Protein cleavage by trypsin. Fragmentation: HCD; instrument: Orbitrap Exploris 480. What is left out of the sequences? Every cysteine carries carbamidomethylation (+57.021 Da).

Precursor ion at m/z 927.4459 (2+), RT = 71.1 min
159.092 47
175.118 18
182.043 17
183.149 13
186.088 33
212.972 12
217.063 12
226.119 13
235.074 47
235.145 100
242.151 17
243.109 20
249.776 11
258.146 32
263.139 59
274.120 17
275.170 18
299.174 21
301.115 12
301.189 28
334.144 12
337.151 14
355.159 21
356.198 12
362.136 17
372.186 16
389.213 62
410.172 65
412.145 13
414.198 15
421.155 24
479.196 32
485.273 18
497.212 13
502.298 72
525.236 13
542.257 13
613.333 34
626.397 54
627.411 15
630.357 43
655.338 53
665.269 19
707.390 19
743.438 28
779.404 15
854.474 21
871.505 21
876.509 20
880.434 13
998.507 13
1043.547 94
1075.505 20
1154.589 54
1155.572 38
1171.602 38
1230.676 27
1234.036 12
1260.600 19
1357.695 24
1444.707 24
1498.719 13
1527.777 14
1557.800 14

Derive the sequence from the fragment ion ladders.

Taking the precursor at m/z 927.4459 with its charge of 2+, we get a neutral mass of 1852.877 Da.

y ladder (C-terminus first), start = water + proton (19.018):
y2 275.170: +256.152 = a gap that fits K + Q (order open)
y3 389.213: +114.043 = N
y4 502.298: +113.085 = L/I
y5 630.357: +128.059 = Q
y6 743.438: +113.081 = L/I
y7 871.505: +128.067 = Q
y9 1043.547: +172.042 = a gap that fits D + G (order open)
y10 1171.602: +128.055 = Q
y11 1357.695: +186.093 = W
y12 1444.707: +87.012 = S
Step from the last y ion to MH+: 409.18 = a gap, left open

b ladder from the N-terminus, baseline proton = 1.007:
b2 263.139: +262.132 = a gap that fits V + Y (order open)
b3 410.172: +147.033 = M(+15.99)
b4 497.212: +87.040 = S

Putting the steps together: <262.132>M(ox)SWQ<172.042>QLQLN<256.152>. This is not a full sequence. Any L could be I.

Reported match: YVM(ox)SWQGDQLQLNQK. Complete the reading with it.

262.132 Da is YV, whose residues add up to 262.132.
172.042 Da is GD, whose residues add up to 172.048.
256.152 Da is QK, whose residues add up to 256.154.
Calculated mass 1852.878 Da; observed 1852.877 Da.

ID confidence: 0.99
Labelled peaks: 159.092 [imm(W)]; 186.088 [internal-QG]; 217.063 [internal-M(ox)S-H2O]; 235.074 [internal-M(ox)S]; 235.145 [a2]; 242.151 [internal-QL]; 243.109 [internal-NQ]; 258.146 [y2-NH3]; 263.139 [b2]; 274.120 [internal-SW]; 275.170 [y2]; 301.115 [internal-QGD]; 334.144 [internal-VM(ox)S]; 372.186 [y3-NH3]; 389.213 [y3]; 410.172 [b3]; 414.198 [internal-GDQL]; 421.155 [internal-M(ox)SW]; 479.196 [b4-H2O]; 485.273 [y4-NH3]; 497.212 [b4]; 502.298 [y4]; 613.333 [y5-NH3]; 630.357 [y5]; 665.269 [b5-H2O]; 743.438 [y6]; 854.474 [y7-NH3]; 871.505 [y7]; 1043.547 [y9]; 1154.589 [y10-NH3]; 1171.602 [y10]; 1357.695 [y11]; 1444.707 [y12]